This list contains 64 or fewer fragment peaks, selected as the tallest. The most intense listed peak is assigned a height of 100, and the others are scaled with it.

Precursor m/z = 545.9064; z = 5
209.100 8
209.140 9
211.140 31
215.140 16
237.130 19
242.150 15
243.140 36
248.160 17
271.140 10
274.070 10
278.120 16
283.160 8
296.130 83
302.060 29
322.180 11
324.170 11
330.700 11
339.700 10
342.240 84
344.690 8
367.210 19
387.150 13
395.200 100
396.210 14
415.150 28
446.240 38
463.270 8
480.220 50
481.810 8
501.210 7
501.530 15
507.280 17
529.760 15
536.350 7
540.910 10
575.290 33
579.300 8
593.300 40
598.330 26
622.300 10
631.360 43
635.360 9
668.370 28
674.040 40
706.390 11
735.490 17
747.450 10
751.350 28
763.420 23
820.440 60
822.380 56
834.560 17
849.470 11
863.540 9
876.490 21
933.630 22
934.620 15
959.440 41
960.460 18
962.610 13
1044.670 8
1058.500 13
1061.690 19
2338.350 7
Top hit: ASHVPTLQVLRPGLVVVHAEDGTTTK - 99%
Mods: none
Formula: C120H201N35O37
Calculated mass: 2724.4923 Da
Share of listed intensity explained: 49%
Cleavages seen: 14 of 25
Precursor neutral mass: 2724.496 Da
Order not fixed by the main ion series: A1-H3, P5-T6, L10-V15, G22-T24, T25-K26
Assignments:
215.140  TL internal
242.150  LQ internal
248.160  y(2)
278.120  b(3)-18
296.130  b(3)
344.690  b(7)-18^2
367.210  a(4)
395.200  b(4)
480.220  y(9)^2
507.280  y(5)
529.760  y(10)^2
575.290  b(6)-18
579.300  y(11)^2
593.300  b(6)
598.330  y(17)^3
622.300  y(6)
631.360  y(18)^3
674.040  y(19)^3
706.390  b(7)
751.350  y(7)
822.380  y(8)
959.440  y(9)
1058.500  y(10)

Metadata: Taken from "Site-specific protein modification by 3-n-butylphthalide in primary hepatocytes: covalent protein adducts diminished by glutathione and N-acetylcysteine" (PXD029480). Source species: Rattus norvegicus. Proteolysis: trypsin. MS/MS acquired on Q Exactive HF-X.